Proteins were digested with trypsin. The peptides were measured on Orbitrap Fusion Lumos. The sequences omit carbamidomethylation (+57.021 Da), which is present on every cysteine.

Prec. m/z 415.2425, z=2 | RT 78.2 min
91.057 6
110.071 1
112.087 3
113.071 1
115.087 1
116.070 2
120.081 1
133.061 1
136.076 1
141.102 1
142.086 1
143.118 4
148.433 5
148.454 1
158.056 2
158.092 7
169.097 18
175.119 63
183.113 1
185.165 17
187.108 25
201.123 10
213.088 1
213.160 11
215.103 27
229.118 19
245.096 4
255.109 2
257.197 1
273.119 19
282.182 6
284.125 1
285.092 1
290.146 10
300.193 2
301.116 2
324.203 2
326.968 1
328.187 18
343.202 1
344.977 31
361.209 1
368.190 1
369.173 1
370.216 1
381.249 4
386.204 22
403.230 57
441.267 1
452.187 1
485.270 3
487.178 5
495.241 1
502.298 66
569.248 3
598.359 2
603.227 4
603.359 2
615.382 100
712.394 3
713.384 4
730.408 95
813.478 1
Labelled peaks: y1 +R = 175.12; y2 +D = 290.15; y3 +L = 403.23; y4 +V = 502.30; y5 +L = 615.38; y6 +D = 730.41; b2 +VD = 215.10; b3 +L = 328.19; y1-NH3 = 158.09; y2-NH3 = 273.12; y3-NH3 = 386.20; y4-NH3 = 485.27; y5-NH3 = 598.36; y6-H2O = 712.39; y6-NH3 = 713.38; a2 = 187.11; a3 = 300.19; int(LV-CO) = 185.17; int(DL-CO) = 201.12; int(LV) = 213.16; int(DL) = 229.12; int(DLVL) = 441.27; Imm-R-NH3 = 112.09
Best candidate: VDLVLDR - 50%; VDIVLDR - 50%
Mass alone cannot separate the I and L versions.